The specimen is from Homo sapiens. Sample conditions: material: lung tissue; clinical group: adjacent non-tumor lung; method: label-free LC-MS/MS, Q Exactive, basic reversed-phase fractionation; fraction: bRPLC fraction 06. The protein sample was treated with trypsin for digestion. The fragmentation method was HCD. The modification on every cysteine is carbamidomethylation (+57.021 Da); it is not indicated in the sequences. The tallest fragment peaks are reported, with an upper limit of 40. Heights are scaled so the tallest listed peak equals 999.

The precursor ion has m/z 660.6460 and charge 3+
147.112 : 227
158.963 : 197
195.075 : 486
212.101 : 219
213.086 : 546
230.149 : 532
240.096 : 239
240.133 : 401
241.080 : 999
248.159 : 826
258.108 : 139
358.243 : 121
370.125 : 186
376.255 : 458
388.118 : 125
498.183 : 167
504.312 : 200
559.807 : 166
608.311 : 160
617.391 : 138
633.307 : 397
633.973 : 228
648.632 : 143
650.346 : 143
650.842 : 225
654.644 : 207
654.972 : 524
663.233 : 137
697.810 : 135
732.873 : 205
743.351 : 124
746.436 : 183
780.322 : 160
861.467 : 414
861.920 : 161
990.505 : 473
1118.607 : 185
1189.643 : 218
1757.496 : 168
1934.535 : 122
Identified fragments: 147.112 is y1+; 230.149 is y2-H2O+; 240.096 is b2-H2O+; 241.080 is b2-NH3+; 248.159 is y2+; 258.108 is b2+; 358.243 is y3-H2O+; 370.125 is b3-NH3+; 376.255 is y3+; 498.183 is b4-H2O+; 504.312 is y4+; 559.807 is y9++; 617.391 is y5+; 650.346 is y11-H2O++; 650.842 is y11-NH3++; 654.644 is precursor-H2O+++; 654.972 is precursor-NH3+++; 663.233 is b5+; 732.873 is y12++; 746.436 is y6+; 861.467 is y7+; 861.920 is y14++; 990.505 is y8+; 1118.607 is y9+; 1189.643 is y10+
Best candidate: QEEEM(+15.99)QAKEDELQKTK (prob. 99%)
Modifications: oxidation on M5
Precursor mass error: +0.4 ppm
Matched intensity: 67%
Backbone bonds with an ion: 13 of 15
Protein match: Myosin-11 (MYH11, P35749)
Taxon: Homo sapiens
Observed mass: 1978.916 Da